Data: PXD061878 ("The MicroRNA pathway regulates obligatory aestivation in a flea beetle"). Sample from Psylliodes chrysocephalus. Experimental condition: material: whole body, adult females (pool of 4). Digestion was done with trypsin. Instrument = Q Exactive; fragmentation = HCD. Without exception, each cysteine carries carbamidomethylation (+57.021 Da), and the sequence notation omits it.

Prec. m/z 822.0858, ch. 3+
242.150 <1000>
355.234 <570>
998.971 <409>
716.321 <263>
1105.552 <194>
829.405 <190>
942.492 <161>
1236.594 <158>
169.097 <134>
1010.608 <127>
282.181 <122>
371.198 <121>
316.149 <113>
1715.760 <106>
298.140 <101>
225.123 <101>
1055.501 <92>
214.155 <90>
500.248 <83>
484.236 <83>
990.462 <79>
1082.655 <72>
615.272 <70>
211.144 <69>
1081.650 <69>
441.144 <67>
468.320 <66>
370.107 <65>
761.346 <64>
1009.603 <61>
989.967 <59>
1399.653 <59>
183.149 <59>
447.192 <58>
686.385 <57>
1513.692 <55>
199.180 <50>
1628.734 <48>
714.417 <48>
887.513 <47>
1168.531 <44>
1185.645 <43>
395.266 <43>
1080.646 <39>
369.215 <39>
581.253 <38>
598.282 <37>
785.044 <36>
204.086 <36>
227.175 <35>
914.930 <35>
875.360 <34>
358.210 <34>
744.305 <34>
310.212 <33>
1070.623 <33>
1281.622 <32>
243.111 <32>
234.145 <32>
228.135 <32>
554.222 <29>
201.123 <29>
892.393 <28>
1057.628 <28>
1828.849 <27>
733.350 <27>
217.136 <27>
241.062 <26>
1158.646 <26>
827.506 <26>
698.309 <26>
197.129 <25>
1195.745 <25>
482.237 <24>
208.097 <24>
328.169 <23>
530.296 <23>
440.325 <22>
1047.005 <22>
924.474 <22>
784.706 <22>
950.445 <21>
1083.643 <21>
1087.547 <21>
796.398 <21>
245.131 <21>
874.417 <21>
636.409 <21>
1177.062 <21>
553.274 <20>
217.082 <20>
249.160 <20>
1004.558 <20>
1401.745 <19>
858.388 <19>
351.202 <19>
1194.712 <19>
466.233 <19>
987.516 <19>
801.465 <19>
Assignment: IQILPALSDNYMYLITDEHSK (99%)
Mods: none | Chemical formula: C111H174N26O35S | Calculated mass: 2463.2356 Da | Error: +0.0 ppm | Bond coverage: 17 of 20 | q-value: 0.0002 | Neutral mass: 2463.236 Da
Fragment assignments:
int(PA): 169.097
int(LP-CO): 183.149
int(IL-CO): 199.180
int(LS): 201.123
int(LP): 211.144
a2+: 214.155
int(TD): 217.082
b2-NH3+: 225.123
int(IL): 227.175
y2+: 234.145
b2+: 242.150
int(LPA): 282.181
int(LSD-H2O): 298.140
int(LSD): 316.149
b3+: 355.234
int(PALS): 369.215
int(ILPA): 395.266
a4+: 440.325
b4+: 468.320
y4-H2O+: 482.237
y4+: 500.248
y9++: 553.274
int(PALSDN): 598.282
y5+: 615.272
b6+: 636.409
y6-H2O+: 698.309
y6+: 716.321
y7+: 829.405
y14++: 858.388
y15++: 914.930
y8-H2O+: 924.474
y8+: 942.492
y16++: 950.445
y17-H2O++: 989.967
y17-NH3++: 990.462
y17++: 998.971
y18-NH3++: 1047.005
y18++: 1055.501
y9-H2O+: 1087.547
y9+: 1105.552
y10+: 1236.594
y11+: 1399.653
y12+: 1513.692
y13+: 1628.734
y14+: 1715.760
y15+: 1828.849